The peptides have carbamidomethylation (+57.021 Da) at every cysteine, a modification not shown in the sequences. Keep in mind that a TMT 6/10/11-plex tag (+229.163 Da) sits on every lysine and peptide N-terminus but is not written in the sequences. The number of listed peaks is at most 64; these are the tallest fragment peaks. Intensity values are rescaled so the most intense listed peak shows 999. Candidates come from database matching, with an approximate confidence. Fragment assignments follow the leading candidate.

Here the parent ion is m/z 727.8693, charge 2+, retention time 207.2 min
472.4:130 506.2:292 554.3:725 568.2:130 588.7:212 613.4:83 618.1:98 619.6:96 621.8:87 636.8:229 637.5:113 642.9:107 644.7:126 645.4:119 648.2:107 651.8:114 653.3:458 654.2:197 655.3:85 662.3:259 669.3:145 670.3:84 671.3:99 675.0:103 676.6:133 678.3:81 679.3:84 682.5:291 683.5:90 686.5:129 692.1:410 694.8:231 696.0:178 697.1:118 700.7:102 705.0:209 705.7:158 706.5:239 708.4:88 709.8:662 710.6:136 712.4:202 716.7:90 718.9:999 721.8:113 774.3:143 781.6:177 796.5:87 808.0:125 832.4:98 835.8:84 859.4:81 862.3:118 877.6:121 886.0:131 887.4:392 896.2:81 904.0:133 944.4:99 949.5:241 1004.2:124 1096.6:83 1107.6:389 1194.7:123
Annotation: 568.2 y5+; 949.5 y9+; 1096.6 y10+; 506.2 b2+; 774.3 b5+; 887.4 b6+; 944.4 b7+; 1107.6 b8+; 1194.7 b9+; 718.9 precursor-H2O++
Plausible peptides:
- EFPGNLGYSEL 0.99
Formula: C64[13C]4H100N13[15N]O21
Monoisotopic mass: 1453.7292 Da
Share of listed intensity explained: 25%
Bonds covered: 7 of 10
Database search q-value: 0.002
Protein match: Vacuolar protein sorting-associated protein 18 homolog (Vps18, F7F0E9)
Location: 260-270
Species: Rattus norvegicus
Peptide ends: one end was not made by the enzyme
Order not fixed by the main ion series: P3-N5, E10-L11

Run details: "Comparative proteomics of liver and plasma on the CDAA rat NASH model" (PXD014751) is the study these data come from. The sample was obtained from Rattus norvegicus. Experimental condition: strain: Han Wistar (RjHan:WI); time: 12 weeks on diet; diet: CDAA and CSAA animals mixed in one TMT plex. The proteins were cleaved with trypsin. Spectra from Orbitrap Fusion Lumos, fragmentation method CID. Fragment tolerance: 0.5 m/z.